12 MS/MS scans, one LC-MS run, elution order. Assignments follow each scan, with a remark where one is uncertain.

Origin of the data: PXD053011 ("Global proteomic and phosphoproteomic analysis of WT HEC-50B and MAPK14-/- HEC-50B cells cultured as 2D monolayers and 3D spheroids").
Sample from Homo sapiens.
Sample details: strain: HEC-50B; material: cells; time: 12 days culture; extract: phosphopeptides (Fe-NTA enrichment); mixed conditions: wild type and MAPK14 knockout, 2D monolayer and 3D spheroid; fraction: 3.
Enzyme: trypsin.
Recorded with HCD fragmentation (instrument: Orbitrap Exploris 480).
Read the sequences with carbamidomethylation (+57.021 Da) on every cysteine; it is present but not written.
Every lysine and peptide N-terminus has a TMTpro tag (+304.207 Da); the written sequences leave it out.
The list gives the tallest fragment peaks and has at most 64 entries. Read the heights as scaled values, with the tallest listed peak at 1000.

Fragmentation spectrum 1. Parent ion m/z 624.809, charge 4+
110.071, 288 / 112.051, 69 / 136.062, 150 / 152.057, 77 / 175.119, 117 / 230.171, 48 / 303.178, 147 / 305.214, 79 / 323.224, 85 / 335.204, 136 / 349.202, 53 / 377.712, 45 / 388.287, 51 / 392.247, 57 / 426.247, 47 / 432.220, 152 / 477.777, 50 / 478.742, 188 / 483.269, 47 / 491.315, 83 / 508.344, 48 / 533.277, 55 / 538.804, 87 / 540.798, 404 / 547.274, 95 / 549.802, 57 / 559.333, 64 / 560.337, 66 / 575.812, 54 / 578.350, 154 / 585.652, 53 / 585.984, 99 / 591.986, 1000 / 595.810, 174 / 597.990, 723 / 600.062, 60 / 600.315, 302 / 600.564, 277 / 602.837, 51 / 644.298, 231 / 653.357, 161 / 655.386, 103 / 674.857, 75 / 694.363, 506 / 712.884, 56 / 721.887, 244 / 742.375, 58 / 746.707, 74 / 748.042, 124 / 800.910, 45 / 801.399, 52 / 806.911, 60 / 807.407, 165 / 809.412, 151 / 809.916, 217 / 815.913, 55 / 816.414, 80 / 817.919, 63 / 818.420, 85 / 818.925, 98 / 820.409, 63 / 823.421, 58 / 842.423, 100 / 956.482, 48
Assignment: SVSHGS(ph)N(deam)HTQKPDEQR
ID confidence: highly likely, 90%
Modified residues: phosphorylation on S6 and deamidation on N7; Chemical formula: C88[13C]14H165N28[15N]4O38P; Source protein: Protein PRRC2C (PRRC2C, Q9Y520); Location: 924-939
Fragment annotation: y1+ +R 175.12 | y2+ +Q 303.18 | y3+ +E 432.22 | y5+ +PD 644.30 | y6++ +K 538.80 | y7++ +Q 602.84 | y8++ +T 653.36 | y9++ +H 721.89 | b1+ +S 392.25 | b2+ +V 491.32 | b3+ +S 578.35 | y9-H2O++ 712.88 | y12-H3PO4++ 842.42 | b3-H2O+ 560.34 | b4-H2O++ 349.20 | b5-H2O++ 377.71 | b7-H3PO4+ 956.48 | b7-H3PO4++ 478.74 | b8-H3PO4++ 547.27 | parent-H3PO4++++ 600.32 | imm H 110.07 | tag ion 305.21 | parent-H3PO4++++ isotope 600.56

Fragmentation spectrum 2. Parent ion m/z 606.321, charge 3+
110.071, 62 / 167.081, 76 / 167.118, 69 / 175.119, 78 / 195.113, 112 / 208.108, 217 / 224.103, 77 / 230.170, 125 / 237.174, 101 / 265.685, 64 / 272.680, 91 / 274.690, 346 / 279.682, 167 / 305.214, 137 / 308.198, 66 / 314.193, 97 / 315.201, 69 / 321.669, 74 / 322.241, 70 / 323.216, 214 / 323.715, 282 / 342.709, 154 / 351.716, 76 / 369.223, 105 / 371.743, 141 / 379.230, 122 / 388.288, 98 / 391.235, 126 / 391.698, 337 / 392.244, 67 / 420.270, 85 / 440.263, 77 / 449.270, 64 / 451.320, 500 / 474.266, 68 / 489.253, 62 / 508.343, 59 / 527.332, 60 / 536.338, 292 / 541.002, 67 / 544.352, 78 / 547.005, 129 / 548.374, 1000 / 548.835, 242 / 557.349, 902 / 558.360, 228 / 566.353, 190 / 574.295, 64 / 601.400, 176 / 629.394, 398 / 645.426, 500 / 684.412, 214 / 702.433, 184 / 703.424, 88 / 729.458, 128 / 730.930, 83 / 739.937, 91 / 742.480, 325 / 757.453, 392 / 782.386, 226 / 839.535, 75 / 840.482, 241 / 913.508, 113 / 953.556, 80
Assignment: RT(ph)AS(ph)PPPPPK with an M+1 precursor
ID confidence: almost certain, 99%
Modified residues: phosphorylation on T2 and phosphorylation on S4; Chemical formula: C63[13C]14H130N16[15N]4O25P2; Source protein: Serine/arginine repetitive matrix protein 1 (SRRM1, Q8IYB3); Location: 613-622
Fragment annotation: y1+ +K 451.32 | y2+ +P 548.37 | y2++ 274.69 | y3+ +P 645.43 | y3++ 323.22 | y4+ +P 742.48 | y4++ 371.74 | y5+ +P 839.54 | y5++ 420.27 | b2++ +RT(ph) 321.67 | b2-H3PO4+ 544.35 | b2-H3PO4++ 272.68 | b3-H3PO4++ 308.20 | b4-H3PO4+ 782.39 | b4-H3PO4++ 391.70 | tag ion 305.21 | y3++ isotope 323.72

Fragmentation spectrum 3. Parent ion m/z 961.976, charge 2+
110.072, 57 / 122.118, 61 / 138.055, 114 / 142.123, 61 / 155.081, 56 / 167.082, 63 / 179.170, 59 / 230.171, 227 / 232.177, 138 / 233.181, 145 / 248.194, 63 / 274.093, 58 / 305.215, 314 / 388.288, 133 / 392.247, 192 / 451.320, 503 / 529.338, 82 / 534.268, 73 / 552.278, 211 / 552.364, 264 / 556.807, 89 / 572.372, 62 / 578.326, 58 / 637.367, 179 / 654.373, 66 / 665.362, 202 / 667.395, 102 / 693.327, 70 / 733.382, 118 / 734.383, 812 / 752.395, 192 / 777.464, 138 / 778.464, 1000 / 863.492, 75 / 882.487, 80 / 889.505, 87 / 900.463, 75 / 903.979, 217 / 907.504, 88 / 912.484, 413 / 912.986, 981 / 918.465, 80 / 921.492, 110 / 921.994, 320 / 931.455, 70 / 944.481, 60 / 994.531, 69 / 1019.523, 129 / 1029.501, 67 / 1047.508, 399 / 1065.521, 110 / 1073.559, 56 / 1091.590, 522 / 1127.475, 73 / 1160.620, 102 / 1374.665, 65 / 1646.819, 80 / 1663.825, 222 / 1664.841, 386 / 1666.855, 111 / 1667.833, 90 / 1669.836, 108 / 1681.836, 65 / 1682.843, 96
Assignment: SCIS(ph)PSEPETK
ID confidence: almost certain, 98%
Modified residues: phosphorylation on S4; Chemical formula: C66[13C]14H134N15[15N]4O30PS; Source protein: E3 ubiquitin-protein ligase DTX3L (DTX3L, Q8TDB6); Location: 218-228
Fragment annotation: y1+ +K 451.32 | y2+ +T 552.36 | y4+ +PE 778.46 | y5+ +E 907.50 | y6+ +S 994.53 | y7+ +P 1091.59 | b1+ +S 392.25 | b2+ +C 552.28 | b3+ +I 665.36 | y8-H3PO4+ 1160.62 | b2-H2O+ 534.27 | b4-H3PO4+ 734.38 | b6-H3PO4+ 918.47 | b7-H3PO4+ 1047.51 | b7-H2O+ 1127.48 | b10-H3PO4+ 1374.67 | a3+ 637.37 | parent-H3PO4++ 912.99 | tag ion 305.22

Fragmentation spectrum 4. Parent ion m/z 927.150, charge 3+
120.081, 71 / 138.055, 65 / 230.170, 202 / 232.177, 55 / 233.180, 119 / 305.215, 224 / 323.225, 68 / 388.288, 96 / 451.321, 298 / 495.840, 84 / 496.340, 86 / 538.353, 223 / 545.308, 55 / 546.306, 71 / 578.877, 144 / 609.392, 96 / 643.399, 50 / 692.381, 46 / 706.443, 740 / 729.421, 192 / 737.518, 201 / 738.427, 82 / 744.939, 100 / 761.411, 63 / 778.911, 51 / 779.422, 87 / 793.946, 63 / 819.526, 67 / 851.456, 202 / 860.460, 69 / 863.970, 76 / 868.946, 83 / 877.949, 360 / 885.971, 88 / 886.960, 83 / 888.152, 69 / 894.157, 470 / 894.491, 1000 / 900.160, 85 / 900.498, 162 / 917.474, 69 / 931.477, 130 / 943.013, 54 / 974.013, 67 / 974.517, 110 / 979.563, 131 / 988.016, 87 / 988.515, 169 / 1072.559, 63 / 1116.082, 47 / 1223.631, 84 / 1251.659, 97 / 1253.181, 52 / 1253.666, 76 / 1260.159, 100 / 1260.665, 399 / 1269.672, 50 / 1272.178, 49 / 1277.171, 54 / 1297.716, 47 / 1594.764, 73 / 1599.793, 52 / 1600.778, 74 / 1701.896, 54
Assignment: KPRPS(ph)EGDEDCLPASK with an M+1 precursor
ID confidence: almost certain, 99%
Modified residues: phosphorylation on S5; Chemical formula: C97[13C]21H196N25[15N]6O40PS; Source protein: Ribonuclease P protein subunit p30 (RPP30, P78346); Location: 247-262
Fragment annotation: y1+ +K 451.32 | y2+ +S 538.35 | y3+ +A 609.39 | y4+ +P 706.44 | y5+ +L 819.53 | y6+ +C 979.56 | y8+ +ED 1223.63 | b1+ +K 737.52 | b3++ +PR 495.84 | b6++ +PS(ph)E 692.38 | b5-H3PO4++ 578.88 | b6-H3PO4++ 643.40 | b8-H3PO4++ 729.42 | b9-H3PO4++ 793.95 | b10-H3PO4+ 1701.90 | b10-H3PO4++ 851.46 | b11-H3PO4++ 931.48 | b12-H3PO4++ 988.02 | parent-H3PO4+++ 894.16 | tag ion 305.22 | b3++ isotope 496.34 | parent-H3PO4+++ isotope 894.49 | b12-H3PO4++ isotope 988.52

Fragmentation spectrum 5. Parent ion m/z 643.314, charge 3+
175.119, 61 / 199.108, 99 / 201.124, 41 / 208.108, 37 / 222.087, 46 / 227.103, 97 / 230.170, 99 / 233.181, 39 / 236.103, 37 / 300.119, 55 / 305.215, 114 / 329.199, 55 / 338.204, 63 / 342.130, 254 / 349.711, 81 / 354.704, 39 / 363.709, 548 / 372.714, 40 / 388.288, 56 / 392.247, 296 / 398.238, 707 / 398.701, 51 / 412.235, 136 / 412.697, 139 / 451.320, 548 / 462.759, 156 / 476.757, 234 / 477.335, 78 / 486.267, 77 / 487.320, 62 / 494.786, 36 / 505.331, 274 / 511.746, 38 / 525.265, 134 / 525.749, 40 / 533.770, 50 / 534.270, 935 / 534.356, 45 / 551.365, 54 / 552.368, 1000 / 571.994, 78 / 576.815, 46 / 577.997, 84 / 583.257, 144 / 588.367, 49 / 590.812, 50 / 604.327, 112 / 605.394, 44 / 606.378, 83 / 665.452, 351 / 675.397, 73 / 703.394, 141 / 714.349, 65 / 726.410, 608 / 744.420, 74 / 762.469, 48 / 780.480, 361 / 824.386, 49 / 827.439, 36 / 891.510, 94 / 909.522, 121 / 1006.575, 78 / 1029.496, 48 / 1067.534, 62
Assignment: TES(ph)VPSDINNPVDR with an M+1 precursor
ID confidence: about even, 60%
Other candidates: another sequence or form [about even, 40%]
Fragment annotation: y1+ +R 175.12 | y4+ +PVD 486.27 | y6+ +NN 714.35 | y7+ +I 827.44 | y9+ +SD 1029.50 | b3-H3PO4+ 604.33 | b4-H3PO4+ 703.39 | tag ion 305.22

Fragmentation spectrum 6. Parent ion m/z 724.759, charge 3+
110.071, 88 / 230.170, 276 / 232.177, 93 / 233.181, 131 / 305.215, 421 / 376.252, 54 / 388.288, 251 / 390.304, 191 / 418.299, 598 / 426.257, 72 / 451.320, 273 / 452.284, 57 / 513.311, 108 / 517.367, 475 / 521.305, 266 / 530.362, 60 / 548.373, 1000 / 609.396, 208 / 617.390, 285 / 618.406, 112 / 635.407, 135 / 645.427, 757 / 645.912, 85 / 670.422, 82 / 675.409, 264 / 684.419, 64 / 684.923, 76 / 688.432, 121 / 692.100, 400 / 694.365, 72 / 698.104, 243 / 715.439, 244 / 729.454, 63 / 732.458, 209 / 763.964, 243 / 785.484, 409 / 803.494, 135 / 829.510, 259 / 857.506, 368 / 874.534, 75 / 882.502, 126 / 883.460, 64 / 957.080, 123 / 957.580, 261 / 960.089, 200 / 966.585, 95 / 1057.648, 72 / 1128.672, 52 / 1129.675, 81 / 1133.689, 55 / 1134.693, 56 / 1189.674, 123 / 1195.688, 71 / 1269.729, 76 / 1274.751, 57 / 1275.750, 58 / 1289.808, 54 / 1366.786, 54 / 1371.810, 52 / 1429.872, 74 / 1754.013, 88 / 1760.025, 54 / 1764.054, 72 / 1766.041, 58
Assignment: LVQPDKPAS(ph)PK
ID confidence: almost certain, 99%
Modified residues: phosphorylation on S9; Chemical formula: C77[13C]21H166N17[15N]6O28P; Source protein: Zinc finger CCCH domain-containing protein 14 (ZC3H14, Q6PJT7); Location: 507-517
Fragment annotation: y1+ +K 451.32 | y2+ +P 548.37 | y5+ +PAS(ph) 883.46 | b1+ +L 418.30 | b2+ +V 517.37 | b3+ +Q 645.43 | b5+ +PD 857.51 | b6+ +K 1289.81 | b8++ +PA 729.45 | y2-H2O+ 530.36 | y3-H3PO4+ 617.39 | y4-H3PO4+ 688.43 | y5-H3PO4+ 785.48 | y6-H3PO4++ 609.40 | y8-H3PO4+ 1429.87 | y8-H3PO4++ 715.44 | b7-H2O++ 684.92 | b9-H3PO4++ 763.96 | a1+ 390.30 | a5+ 829.51 | parent-H3PO4+++ 692.10 | tag ion 305.22

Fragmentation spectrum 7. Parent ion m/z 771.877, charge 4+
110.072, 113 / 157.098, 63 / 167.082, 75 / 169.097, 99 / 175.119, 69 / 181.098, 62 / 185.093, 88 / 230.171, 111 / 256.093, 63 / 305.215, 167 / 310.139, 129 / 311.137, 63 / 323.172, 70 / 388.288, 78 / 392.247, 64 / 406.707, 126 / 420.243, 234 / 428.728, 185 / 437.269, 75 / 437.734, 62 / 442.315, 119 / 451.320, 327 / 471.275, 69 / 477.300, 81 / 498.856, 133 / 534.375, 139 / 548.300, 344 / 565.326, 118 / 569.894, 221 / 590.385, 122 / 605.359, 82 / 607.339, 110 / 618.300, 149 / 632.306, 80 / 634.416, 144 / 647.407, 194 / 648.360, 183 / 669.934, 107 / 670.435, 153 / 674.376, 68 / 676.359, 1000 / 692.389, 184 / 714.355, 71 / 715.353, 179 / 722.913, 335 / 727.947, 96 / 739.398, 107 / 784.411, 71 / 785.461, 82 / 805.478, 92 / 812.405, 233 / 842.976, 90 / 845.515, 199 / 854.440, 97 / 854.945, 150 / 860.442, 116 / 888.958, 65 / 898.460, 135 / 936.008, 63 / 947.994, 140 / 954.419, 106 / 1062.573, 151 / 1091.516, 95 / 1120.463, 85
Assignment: DQQPSGS(ph)EGEDDDAEAALKK with an M+2 precursor
ID confidence: more likely than not, 80%
Other candidates: DQQPS(ph)GSEGEDDDAEAALKK with an M+2 precursor [less likely, 10%]
Source protein: THUMP domain-containing protein 1 (THUMPD1, Q9NXG2); Location: 82-101
Fragment annotation, assuming the first: y1+ +K 451.32 | y2++ +K 442.32 | y3++ +L 498.86 | y4++ +A 534.38 | y5++ +A 569.89 | y6++ +E 634.42 | y7++ +A 669.93 | b1+ +D 420.24 | b2+ +Q 548.30 | b3+ +Q 676.36 | b5+ +PS 860.44 | a1+ 392.25 | a3+ 648.36 | tag ion 305.22 | y7++ isotope 670.44

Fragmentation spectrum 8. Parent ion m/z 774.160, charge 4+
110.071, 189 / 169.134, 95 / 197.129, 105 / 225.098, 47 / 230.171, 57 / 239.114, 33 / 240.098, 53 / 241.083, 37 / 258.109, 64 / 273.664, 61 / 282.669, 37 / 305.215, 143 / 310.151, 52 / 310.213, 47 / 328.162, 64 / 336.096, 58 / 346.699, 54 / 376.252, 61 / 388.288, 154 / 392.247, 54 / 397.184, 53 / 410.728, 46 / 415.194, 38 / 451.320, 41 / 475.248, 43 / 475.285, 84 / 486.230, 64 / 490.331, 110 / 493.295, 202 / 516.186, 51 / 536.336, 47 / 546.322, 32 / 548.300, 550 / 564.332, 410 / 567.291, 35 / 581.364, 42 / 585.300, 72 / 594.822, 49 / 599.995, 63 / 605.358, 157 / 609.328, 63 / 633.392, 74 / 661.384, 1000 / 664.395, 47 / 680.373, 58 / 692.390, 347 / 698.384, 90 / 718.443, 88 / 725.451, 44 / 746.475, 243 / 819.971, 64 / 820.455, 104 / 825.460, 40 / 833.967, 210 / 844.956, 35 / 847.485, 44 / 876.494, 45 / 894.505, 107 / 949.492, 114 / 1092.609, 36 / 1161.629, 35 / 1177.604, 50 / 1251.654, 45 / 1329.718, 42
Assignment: STAQQELDGKPAS(ph)PTPVIVASHTA
ID confidence: highly likely, 90%
Other candidates: STAQQELDGKPASPT(ph)PVIVASHTA [less likely, 10%]
Modified residues: phosphorylation on S13; Chemical formula: C119[13C]14H220N31[15N]4O46P; Source protein: Coatomer subunit beta' (COPB2, P35606); Location: 847-870
Fragment annotation, assuming the first: y3+ +HTA 328.16 | y4+ +S 415.19 | y5+ +A 486.23 | y6+ +V 585.30 | y7+ +I 698.38 | y9+ +PV 894.51 | y11+ +PT 1092.61 | b1+ +S 392.25 | b2+ +T 493.30 | b3+ +A 564.33 | b4+ +Q 692.39 | b5+ +Q 820.46 | b6+ +E 949.49 | b8+ +LD 1177.60 | b10++ +GK 833.97 | y3-H2O+ 310.15 | y4-H2O+ 397.18 | y6-H2O+ 567.29 | y7-H2O+ 680.37 | y9-H2O+ 876.49 | y12-H3PO4+ 1161.63 | y14-H3PO4+ 1329.72 | b2-H2O+ 475.29 | b3-H2O+ 546.32 | b10-NH3++ 825.46 | a3+ 536.34 | a4+ 664.40 | internal PVI 310.21 | internal PAS(ph) 336.10 | internal DGK 605.36 | internal LDGK 718.44 | imm H 110.07 | tag ion 305.22

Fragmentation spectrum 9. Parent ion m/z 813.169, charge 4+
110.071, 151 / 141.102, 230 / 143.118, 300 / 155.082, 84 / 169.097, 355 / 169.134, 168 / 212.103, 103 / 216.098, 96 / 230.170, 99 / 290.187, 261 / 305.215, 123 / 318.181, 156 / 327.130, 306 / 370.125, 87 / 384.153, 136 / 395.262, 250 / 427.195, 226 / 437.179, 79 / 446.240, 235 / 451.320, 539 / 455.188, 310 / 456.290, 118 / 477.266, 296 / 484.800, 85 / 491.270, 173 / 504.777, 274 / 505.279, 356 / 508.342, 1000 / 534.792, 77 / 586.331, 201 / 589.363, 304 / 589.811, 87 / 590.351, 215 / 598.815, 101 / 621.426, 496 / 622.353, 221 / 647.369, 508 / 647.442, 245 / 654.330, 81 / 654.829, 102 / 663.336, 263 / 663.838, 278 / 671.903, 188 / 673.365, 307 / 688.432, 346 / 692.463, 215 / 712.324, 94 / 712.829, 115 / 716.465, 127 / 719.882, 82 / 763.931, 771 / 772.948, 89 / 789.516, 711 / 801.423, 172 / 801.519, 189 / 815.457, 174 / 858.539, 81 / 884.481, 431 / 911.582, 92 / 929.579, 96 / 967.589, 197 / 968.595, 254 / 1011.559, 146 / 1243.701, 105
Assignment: GDLGPAS(ph)PSQELGSQPVPGGDGAPALGK with an M+2 precursor
ID confidence: highly likely, 85%
Other candidates: another sequence or form [less likely, 15%]
Modified residues: phosphorylation on S7; Chemical formula: C125[13C]14H226N33[15N]4O49P; Source protein: Taperin (TPRN, Q4KMQ1); Location: 356-383
Fragment annotation: y1+ +K 451.32 | y2+ +G 508.34 | y3+ +L 621.43 | y4+ +A 692.46 | y5+ +P 789.52 | y5++ 395.26 | y11+ 1243.70 | y11++ 622.35 | b2+ +GD 477.27 | b3+ +L 590.35 | b4+ +G 647.37 | b6+ +PA 815.46 | b7-H3PO4+ 884.48 | internal PGG 212.10 | internal PGGD 327.13 | internal PGGDG 384.15 | internal PGGDGA 455.19 | tag ion 305.22

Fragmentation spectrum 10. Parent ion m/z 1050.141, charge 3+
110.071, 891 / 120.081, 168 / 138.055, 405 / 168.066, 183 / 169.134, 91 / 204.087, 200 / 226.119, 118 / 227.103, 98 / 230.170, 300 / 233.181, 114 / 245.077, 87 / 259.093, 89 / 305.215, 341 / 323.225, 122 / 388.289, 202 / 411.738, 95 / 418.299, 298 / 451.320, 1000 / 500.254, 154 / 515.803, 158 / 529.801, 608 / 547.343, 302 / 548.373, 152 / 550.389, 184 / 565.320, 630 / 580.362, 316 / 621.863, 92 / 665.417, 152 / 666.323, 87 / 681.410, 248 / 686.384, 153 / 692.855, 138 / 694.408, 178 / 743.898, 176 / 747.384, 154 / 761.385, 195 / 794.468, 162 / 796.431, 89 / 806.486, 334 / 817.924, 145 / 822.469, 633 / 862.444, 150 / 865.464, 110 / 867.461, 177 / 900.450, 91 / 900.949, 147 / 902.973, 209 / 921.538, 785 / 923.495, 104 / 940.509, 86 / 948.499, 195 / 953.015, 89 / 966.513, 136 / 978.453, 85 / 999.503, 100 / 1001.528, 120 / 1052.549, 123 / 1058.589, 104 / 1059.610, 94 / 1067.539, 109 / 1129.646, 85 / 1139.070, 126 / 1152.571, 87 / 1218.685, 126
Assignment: IEFQVHALEDES(ph)DGETS(ph)DTEK with an M+1 precursor
ID confidence: highly likely, 90%
Other candidates: IEFQVHALEDES(ph)DGET(ph)SDTEK with an M+1 precursor [less likely, 5%]
Modified residues: phosphorylation on S12 and phosphorylation on S17; Chemical formula: C115[13C]14H203N27[15N]4O55P2; Source protein: Zinc finger protein 106 (ZNF106, Q9H2Y7); Location: 579-599
Fragment annotation, assuming the first: y1+ +K 451.32 | y2+ +E 580.36 | y3+ +T 681.41 | y4+ +D 796.43 | b1+ +I 418.30 | b2+ +E 547.34 | b3+ +F 694.41 | b4+ +Q 822.47 | b5+ +V 921.54 | b6+ +H 1058.59 | b6++ 529.80 | b7++ +A 565.32 | b8++ +L 621.86 | b9++ +E 686.38 | b10++ +D 743.90 | y5-H3PO4+ 865.46 | y6-H3PO4+ 966.51 | y8-H3PO4+ 1152.57 | b13-H3PO4++ 900.45 | internal ED 245.08 | imm H 110.07 | imm F 120.08 | tag ion 305.22 | b13-H3PO4++ isotope 900.95

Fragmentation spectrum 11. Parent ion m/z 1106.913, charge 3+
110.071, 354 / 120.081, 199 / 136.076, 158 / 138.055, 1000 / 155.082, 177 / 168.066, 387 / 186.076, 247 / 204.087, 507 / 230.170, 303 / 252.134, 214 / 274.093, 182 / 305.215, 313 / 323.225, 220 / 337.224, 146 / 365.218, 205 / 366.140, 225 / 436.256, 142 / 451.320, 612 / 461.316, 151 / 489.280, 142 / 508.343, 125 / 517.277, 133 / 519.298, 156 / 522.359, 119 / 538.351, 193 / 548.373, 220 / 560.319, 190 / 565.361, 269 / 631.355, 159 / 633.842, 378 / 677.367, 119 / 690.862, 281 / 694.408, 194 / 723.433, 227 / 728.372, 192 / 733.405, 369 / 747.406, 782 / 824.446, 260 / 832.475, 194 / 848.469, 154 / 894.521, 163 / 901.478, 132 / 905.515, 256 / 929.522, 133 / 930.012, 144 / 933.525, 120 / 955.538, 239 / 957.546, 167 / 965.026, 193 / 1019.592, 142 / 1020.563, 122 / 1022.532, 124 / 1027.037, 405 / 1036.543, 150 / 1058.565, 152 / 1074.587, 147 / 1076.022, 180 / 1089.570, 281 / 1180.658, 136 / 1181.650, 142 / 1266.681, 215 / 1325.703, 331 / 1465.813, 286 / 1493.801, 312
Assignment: SQGLSQLYHNQSQGLLS(ph)QLQGQSK with an M+1 precursor
ID confidence: less likely, 35%
Other candidates: SQGLSQLYHNQS(ph)QGLLSQLQGQSK with an M+1 precursor [less likely, 10%]; VDSLEFS(ph)LESQKQMNSDLQK [less likely, 5%]; SQGLSQLY(ph)HNQSQGLLSQLQGQSK with an M+1 precursor [less likely, 5%]; another sequence or form [about even, 45%]
Fragment annotation, assuming the first: y1+ +K 451.32 | y2+ +S 538.35 | y4+ +GQ 723.43 | b8+ 1181.65 | imm H 110.07 | imm Y 136.08 | tag ion 305.22

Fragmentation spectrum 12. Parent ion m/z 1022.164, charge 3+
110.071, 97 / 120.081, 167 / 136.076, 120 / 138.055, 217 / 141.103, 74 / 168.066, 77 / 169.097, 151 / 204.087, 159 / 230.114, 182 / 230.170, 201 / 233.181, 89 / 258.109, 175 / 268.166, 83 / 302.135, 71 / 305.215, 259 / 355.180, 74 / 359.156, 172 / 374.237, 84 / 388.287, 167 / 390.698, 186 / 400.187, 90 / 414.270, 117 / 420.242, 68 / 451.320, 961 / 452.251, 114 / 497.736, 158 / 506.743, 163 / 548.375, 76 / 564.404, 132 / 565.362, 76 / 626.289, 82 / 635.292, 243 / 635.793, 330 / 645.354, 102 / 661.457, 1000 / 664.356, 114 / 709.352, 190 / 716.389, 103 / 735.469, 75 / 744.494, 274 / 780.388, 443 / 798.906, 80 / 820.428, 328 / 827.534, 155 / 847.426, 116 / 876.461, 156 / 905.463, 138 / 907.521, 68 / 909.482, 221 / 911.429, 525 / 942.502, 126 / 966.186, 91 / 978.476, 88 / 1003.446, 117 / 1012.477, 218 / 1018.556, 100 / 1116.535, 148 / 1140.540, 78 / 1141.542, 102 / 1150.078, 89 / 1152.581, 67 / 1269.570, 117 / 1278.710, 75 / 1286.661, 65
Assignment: M(ox)QEAMTQEVSDVFSDTTT(ph)PIK with an M+2 precursor
ID confidence: highly likely, 85%
Other candidates: M(ox)QEAMTQEVSDVFS(ph)DTTTPIK with an M+2 precursor [less likely, 5%]
Modified residues: oxidation on M1 and phosphorylation on T18; Chemical formula: C115[13C]14H211N26[15N]4O48PS2; Source protein: Vinculin (VCL, P18206); Location: 587-607
Fragment annotation, assuming the first: y1+ +K 451.32 | y2+ +I 564.40 | y3+ +P 661.46 | b1+ +M(ox) 452.25 | b3+ +QE 709.35 | b4+ +A 780.39 | b5+ +M 911.43 | b6+ +T 1012.48 | b7+ +Q 1140.54 | b8+ +E 1269.57 | y4-H3PO4+ 744.49 | b3-CH4SO+ 645.35 | b4-CH4SO+ 716.39 | b5-CH4SO+ 847.43 | internal VSD 302.14 | internal TQE 359.16 | imm F 120.08 | tag ion 305.22 | b7+ isotope 1141.54